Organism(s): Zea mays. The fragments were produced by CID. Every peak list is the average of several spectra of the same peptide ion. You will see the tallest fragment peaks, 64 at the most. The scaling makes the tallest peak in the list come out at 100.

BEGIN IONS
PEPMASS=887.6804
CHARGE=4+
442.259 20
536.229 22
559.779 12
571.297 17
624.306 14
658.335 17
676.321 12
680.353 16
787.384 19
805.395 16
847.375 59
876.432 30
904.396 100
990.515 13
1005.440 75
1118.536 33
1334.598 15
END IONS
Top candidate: VASAIESFALEQLEANSGPAEVSELTGPDVMEEK [90%]
PTMs: none; Formula: C152H243N37O58S; Calculated monoisotopic mass: 3546.6923 Da; Share of listed intensity explained: 80%; Bonds covered: 10 of 33; Order taken from the database: V1-I5, L10-V22, S23-L25, P28-V30, M31-K34
Fragment matches: 536.229 is y4 | 847.375 is y7 | 904.396 is y8 | 1005.440 is y9 | 1334.598 is y12 | 442.259 is b5 | 571.297 is b6 | 658.335 is b7 | 805.395 is b8 | 876.432 is b9 | 787.384 is b8-H2O